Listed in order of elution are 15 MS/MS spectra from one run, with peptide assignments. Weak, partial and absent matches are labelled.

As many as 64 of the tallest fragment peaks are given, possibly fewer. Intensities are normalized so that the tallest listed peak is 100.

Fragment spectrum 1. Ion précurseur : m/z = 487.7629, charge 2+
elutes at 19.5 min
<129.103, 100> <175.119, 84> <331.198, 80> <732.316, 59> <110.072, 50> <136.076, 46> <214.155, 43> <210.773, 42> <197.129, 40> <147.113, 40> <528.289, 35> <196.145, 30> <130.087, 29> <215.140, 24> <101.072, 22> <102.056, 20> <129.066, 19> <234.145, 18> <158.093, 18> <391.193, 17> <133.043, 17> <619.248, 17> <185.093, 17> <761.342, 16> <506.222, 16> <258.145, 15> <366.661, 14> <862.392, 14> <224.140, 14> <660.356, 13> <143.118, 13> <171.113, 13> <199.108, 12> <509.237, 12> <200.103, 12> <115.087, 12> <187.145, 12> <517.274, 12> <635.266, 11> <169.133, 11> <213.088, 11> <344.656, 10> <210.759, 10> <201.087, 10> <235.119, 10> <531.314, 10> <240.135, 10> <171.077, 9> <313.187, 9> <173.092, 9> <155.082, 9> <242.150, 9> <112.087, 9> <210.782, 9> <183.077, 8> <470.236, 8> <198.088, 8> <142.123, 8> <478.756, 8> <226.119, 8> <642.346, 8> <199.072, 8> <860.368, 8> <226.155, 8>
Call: QSVETVPSK, highly likely
Mods: none
Precursor error: +3.3 ppm
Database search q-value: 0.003
Precursor neutral mass: 973.511 Da
Stretches of unproven order: Q1-V3, T5-V6
Assignments: 101.072 is a1, 102.056 is imm(E), 129.103 is y1-H2O, 130.087 is y1-NH3, 147.113 is y1, 198.088 is b2-H2O, 199.072 is b2-NH3, 234.145 is y2, 313.187 is y3-H2O, 331.198 is y3, 478.756 is p-H2O 2+, 531.314 is y5, 642.346 is y6-H2O, 660.356 is y6

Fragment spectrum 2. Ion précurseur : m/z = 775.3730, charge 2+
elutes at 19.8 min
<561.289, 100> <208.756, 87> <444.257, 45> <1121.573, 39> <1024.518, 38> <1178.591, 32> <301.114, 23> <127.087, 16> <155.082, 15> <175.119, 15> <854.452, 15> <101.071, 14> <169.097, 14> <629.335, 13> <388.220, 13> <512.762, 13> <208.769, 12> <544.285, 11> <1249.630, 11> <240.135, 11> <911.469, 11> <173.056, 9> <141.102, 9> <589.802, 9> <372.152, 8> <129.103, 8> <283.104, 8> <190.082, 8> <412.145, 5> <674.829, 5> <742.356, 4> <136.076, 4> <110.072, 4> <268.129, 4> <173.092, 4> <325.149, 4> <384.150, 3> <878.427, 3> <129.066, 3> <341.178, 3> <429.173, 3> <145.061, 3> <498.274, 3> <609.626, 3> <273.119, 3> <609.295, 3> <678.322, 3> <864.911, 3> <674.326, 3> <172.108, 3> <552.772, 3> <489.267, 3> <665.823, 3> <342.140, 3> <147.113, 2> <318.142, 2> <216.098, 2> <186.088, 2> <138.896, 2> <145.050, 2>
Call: unassigned
Precursor neutral mass: 1548.731 Da

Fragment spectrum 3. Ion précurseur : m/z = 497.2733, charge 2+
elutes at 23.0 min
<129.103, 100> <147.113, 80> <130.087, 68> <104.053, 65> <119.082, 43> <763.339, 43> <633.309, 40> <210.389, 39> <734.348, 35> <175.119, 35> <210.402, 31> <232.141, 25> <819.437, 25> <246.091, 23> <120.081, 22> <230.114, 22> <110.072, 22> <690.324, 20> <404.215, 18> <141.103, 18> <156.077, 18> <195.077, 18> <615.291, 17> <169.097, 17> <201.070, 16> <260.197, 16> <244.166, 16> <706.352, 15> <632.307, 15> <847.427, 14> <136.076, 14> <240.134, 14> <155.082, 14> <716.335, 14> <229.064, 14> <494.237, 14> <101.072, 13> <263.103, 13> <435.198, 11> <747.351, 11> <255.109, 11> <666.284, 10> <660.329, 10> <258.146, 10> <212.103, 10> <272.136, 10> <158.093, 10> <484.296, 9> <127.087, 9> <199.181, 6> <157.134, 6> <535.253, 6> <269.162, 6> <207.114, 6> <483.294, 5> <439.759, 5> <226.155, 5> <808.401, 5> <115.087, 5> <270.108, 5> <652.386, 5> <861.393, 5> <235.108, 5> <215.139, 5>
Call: DRYPTTLK, highly likely
Mods: none
Precursor error: +3.0 ppm
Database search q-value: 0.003
Precursor neutral mass: 992.532 Da
Stretches of unproven order: P4-T6
Assignments: 129.103 is y1-H2O, 130.087 is y1-NH3, 136.076 is imm(Y), 147.113 is y1, 255.109 is b2-NH3, 260.197 is y2, 272.136 is b2, 435.198 is b3, 439.759 is y7 2+, 615.291 is b5-H2O, 706.352 is a6, 716.335 is b6-H2O, 734.348 is b6, 819.437 is a7, 847.427 is b7

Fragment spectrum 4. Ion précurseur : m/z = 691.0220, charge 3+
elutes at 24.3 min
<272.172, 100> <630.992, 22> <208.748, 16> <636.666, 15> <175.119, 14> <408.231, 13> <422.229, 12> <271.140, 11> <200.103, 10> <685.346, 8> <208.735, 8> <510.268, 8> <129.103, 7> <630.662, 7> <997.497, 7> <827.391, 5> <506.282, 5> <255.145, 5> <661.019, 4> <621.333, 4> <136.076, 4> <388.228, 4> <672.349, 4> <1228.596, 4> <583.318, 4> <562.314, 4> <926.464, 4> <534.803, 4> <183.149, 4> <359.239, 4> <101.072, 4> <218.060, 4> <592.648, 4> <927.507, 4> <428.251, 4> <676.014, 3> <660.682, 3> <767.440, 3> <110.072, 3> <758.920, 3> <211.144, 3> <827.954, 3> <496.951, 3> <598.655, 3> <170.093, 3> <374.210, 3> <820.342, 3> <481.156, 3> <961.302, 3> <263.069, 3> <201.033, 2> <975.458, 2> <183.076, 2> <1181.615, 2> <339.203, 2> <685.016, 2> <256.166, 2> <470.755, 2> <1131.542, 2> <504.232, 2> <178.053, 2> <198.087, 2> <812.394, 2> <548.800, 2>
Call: no confident match
Precursor neutral mass: 2070.044 Da

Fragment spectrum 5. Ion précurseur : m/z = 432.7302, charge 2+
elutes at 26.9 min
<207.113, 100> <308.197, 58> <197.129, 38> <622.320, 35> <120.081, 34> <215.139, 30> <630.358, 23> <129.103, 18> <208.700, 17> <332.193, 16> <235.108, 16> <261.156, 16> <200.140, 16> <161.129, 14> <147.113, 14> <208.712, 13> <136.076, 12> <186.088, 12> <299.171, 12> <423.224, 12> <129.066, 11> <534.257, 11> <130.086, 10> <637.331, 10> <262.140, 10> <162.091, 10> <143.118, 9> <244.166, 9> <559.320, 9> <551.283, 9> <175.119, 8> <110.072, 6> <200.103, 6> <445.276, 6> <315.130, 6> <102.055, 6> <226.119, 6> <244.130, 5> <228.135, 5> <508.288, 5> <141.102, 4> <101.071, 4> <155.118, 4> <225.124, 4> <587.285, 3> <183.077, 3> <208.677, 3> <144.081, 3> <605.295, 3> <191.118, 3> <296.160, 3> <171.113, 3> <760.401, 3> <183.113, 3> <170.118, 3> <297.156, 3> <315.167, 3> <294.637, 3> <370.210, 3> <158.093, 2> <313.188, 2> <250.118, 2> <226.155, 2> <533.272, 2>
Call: SFANIANK, highly likely
Mods: none
Precursor error: -4.9 ppm
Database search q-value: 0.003
Precursor neutral mass: 863.446 Da
Stretches of unproven order: S1-F2
Assignments: 120.081 is imm(F), 129.103 is y1-H2O, 130.086 is y1-NH3, 147.113 is y1, 207.113 is a2, 235.108 is b2, 244.130 is y2-NH3, 261.156 is y2, 299.171 is internal-ANI, 315.167 is y3-NH3, 332.193 is y3, 370.210 is internal-ANIA, 445.276 is y4, 533.272 is b5, 559.320 is y5, 587.285 is b6-NH3, 630.358 is y6, 760.401 is y7-NH3

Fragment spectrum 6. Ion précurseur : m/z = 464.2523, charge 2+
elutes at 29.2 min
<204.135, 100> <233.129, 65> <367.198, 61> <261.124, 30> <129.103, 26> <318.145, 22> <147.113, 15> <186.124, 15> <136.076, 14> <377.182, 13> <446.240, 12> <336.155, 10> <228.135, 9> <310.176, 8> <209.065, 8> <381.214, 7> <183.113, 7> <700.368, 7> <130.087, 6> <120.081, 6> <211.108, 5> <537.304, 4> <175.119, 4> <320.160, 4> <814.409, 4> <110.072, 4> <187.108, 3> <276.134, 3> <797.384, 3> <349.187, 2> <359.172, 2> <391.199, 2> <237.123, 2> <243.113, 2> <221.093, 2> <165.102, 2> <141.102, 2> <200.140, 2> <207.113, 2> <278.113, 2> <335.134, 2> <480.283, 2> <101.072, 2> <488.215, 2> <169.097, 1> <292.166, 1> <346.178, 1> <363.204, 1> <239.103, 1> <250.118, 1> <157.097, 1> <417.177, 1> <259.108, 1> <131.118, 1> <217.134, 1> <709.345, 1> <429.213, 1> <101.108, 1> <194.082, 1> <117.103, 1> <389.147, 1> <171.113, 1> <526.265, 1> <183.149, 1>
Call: LNYGVAYK, almost certain
Mods: none
Precursor error: +4.2 ppm
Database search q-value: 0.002
Precursor neutral mass: 926.490 Da
Stretches of unproven order: none
Assignments: 101.108 is imm(K), 129.103 is y1-H2O, 130.087 is y1-NH3, 136.076 is imm(Y), 147.113 is y1, 200.140 is a2, 211.108 is b2-NH3, 228.135 is b2, 292.166 is y2-H2O, 310.176 is y2, 363.204 is a3, 381.214 is y3, 391.199 is b3, 480.283 is y4, 537.304 is y5, 700.368 is y6, 797.384 is y7-NH3, 814.409 is y7

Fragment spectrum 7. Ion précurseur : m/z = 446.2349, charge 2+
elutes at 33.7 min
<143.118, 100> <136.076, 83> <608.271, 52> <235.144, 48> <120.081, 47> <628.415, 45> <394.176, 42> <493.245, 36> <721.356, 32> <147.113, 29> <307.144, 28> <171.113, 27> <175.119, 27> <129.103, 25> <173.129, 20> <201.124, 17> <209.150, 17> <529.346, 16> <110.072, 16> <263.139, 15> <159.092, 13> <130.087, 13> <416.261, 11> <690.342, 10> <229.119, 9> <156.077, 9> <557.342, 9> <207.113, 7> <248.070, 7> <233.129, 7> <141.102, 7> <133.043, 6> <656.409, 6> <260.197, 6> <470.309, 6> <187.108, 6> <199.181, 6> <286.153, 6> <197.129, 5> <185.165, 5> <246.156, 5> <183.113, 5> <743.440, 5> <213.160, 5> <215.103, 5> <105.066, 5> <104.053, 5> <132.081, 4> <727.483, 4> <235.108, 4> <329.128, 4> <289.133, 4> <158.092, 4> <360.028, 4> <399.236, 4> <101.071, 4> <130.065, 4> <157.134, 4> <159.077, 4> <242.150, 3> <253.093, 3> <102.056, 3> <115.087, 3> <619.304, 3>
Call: GLLDVSC[Carbamidomethyl]K, highly likely
Mods: carbamidomethylation on C7
Precursor error: +2.3 ppm
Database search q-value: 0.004
Precursor neutral mass: 890.455 Da
Stretches of unproven order: G1-L2
Assignments: 129.103 is y1-H2O, 130.087 is y1-NH3, 133.043 is imm(C(cam)), 143.118 is a2, 147.113 is y1, 171.113 is b2, 289.133 is y2-H2O, 307.144 is y2, 394.176 is y3, 493.245 is y4, 608.271 is y5, 721.356 is y6
Apparently also in the isolation window: FSVSPVVR, 2+, precursor 445.76. Ions: 175.119 is y1, 235.108 is b2, 470.309 is y4, 557.342 is y5, 656.409 is y6, 743.440 is y7

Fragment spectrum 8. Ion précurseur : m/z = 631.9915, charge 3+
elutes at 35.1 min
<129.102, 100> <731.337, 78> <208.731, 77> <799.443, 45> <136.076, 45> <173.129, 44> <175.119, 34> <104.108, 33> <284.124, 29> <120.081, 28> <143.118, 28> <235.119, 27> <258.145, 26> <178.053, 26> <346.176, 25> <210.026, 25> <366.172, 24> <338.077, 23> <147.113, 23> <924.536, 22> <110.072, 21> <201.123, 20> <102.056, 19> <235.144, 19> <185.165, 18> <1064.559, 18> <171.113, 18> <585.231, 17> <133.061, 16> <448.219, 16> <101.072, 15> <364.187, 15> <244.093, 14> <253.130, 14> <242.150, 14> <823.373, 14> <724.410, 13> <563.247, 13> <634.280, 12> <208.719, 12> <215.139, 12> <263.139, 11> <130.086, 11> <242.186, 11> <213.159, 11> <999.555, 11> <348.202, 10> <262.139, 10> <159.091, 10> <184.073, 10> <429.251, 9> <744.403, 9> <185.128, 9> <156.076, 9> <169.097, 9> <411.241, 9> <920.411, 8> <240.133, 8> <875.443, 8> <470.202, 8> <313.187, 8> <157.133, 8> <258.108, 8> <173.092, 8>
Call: LKPHLMSQEVPADWDK, almost certain
Mods: none
Precursor error: +3.8 ppm
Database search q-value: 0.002
Precursor neutral mass: 1892.953 Da
Stretches of unproven order: L1-K2, P3-E9
Assignments: 101.072 is imm(Q), 102.056 is imm(E), 110.072 is imm(H), 129.102 is y1-H2O, 130.086 is y1-NH3, 147.113 is y1, 159.091 is imm(W), 242.186 is b2, 262.139 is y2, 366.172 is y6 2+, 448.219 is y3, 563.247 is y4, 634.280 is y5, 731.337 is y6, 1064.559 is b9

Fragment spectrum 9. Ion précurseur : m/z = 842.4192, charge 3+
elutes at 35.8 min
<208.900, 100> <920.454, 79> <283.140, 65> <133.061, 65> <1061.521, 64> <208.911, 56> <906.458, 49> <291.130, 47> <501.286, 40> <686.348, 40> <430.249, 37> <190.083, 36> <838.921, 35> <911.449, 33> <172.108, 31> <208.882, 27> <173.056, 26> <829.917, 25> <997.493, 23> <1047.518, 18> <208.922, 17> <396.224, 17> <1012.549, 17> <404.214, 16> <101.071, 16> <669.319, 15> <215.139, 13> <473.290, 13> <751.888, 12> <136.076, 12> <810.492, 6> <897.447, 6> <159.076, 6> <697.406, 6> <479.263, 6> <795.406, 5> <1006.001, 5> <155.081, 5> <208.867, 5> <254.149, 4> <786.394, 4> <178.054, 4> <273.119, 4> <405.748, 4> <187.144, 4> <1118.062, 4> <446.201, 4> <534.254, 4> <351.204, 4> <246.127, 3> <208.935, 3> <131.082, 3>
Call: no peptide assigned
Precursor neutral mass: 2524.236 Da

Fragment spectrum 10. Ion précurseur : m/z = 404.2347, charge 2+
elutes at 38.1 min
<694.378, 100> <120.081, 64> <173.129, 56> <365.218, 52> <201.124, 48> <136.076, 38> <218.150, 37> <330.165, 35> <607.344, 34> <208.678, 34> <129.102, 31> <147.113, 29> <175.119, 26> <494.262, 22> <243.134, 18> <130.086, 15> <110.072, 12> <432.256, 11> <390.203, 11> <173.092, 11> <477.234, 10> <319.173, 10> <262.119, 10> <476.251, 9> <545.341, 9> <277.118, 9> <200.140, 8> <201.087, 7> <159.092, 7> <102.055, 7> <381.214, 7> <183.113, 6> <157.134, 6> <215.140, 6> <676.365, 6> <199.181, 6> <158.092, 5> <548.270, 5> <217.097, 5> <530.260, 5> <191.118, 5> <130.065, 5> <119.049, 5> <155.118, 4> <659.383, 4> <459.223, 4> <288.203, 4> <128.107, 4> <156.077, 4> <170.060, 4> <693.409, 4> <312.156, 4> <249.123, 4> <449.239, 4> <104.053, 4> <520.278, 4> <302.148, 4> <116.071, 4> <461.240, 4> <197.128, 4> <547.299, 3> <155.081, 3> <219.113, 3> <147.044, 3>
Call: ISLEFAK, about even; alternatively ISIEFAK, about even
Precursor neutral mass: 806.455 Da
Assignments (first sequence): 102.055 is imm(E), 120.081 is imm(F), 129.102 is y1-H2O, 130.086 is y1-NH3, 147.113 is y1, 173.129 is a2, 183.113 is b2-H2O, 191.118 is internal-FA-CO, 200.140 is y2-H2O, 201.124 is b2, 215.140 is internal-LE-CO, 218.150 is y2, 219.113 is internal-FA, 243.134 is internal-LE, 249.123 is internal-EF-CO, 277.118 is internal-EF, 312.156 is internal-SLE-H2O, 330.165 is internal-SLE, 365.218 is y3, 390.203 is internal-LEF, 461.240 is internal-LEFA, 476.251 is y4-H2O, 477.234 is y4-NH3, 494.262 is y4, 607.344 is y5, 676.365 is y6-H2O, 694.378 is y6

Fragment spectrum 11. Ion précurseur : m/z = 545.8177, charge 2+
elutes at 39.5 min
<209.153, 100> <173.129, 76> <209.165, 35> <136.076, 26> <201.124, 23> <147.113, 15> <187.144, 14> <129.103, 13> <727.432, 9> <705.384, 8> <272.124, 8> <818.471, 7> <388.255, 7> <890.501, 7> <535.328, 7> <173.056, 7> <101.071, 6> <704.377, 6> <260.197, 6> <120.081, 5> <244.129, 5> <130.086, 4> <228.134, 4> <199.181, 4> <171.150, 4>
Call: TVQNLFLQK, more likely than not
Precursor neutral mass: 1089.621 Da
Assignments: 101.071 is imm(Q), 120.081 is imm(F), 129.103 is y1-H2O, 130.086 is y1-NH3, 147.113 is y1, 173.129 is a2, 201.124 is b2, 388.255 is y3, 535.328 is y4, 890.501 is y7

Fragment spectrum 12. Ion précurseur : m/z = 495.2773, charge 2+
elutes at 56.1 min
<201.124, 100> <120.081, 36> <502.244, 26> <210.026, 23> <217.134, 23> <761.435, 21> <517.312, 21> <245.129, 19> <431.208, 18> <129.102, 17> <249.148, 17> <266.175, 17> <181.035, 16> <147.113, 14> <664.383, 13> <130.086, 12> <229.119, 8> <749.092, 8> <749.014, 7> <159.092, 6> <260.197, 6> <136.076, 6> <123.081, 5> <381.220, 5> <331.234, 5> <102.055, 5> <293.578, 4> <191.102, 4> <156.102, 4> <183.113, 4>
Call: DLPFWALK, highly likely
Mods: none
Precursor error: +1.9 ppm
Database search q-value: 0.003
Precursor neutral mass: 988.540 Da
Stretches of unproven order: D1-L2
Assignments: 120.081 is imm(F), 129.102 is y1-H2O, 130.086 is y1-NH3, 147.113 is y1, 159.092 is imm(W), 201.124 is a2, 217.134 is internal-PF-CO, 229.119 is b2, 245.129 is internal-PF, 260.197 is y2, 331.234 is y3, 381.220 is y6 2+, 431.208 is internal-PFW, 502.244 is internal-PFWA, 517.312 is y4, 664.383 is y5, 761.435 is y6

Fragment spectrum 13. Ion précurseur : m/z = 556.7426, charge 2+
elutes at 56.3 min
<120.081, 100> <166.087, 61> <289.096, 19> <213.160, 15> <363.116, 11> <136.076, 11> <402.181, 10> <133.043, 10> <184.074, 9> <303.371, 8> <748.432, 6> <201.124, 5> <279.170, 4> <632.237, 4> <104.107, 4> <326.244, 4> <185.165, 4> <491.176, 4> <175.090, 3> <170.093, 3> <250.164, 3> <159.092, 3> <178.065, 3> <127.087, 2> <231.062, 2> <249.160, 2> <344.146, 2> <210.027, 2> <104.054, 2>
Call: unknown
Precursor neutral mass: 1111.471 Da

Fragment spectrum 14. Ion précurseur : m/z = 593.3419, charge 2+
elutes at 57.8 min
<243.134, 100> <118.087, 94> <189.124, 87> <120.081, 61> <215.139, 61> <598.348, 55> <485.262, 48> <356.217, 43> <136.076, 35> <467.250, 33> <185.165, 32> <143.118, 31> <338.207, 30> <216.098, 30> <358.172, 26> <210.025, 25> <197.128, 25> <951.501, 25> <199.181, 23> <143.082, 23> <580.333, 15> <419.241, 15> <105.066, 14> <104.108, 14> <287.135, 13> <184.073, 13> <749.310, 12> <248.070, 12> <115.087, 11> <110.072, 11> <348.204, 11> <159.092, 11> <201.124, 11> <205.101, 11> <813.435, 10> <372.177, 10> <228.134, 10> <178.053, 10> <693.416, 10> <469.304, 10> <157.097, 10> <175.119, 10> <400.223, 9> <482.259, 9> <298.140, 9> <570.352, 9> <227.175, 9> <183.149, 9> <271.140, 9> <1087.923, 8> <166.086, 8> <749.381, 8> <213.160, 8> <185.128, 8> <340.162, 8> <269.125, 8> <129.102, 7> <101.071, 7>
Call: ELIEIISGAAAV, highly likely
Mods: none
Precursor error: +3.4 ppm
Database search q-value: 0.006
Precursor neutral mass: 1184.669 Da
Stretches of unproven order: E1-L2, I6-A10
Assignments: 115.087 is internal-AA-CO, 118.087 is y1, 143.082 is internal-AA, 189.124 is y2, 199.181 is internal-LI-CO, 201.124 is internal-IS, 215.139 is a2, 216.098 is internal-SGA, 227.175 is internal-LI, 243.134 is b2, 271.140 is internal-GAAA, 287.135 is internal-SGAA, 338.207 is b3-H2O, 356.217 is b3, 467.250 is b4-H2O, 469.304 is internal-LIEI, 485.262 is b4, 570.352 is a5, 580.333 is b5-H2O, 598.348 is b5, 693.416 is b6-H2O

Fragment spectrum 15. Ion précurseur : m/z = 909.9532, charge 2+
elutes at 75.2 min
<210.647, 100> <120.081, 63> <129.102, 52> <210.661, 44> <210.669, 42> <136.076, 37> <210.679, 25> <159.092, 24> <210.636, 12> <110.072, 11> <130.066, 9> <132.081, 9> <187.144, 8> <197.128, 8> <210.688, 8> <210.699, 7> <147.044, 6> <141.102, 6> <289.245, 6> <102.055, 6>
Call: no reliable match
Precursor neutral mass: 1817.892 Da

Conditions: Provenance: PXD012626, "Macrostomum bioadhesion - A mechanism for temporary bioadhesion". Sample origin: Macrostomum lignano. Sample conditions: strain: DV1; material: tail tissue; extract: deglycosylated. Digestion: trypsin. Fragmentation by HCD; spectra measured on Q Exactive.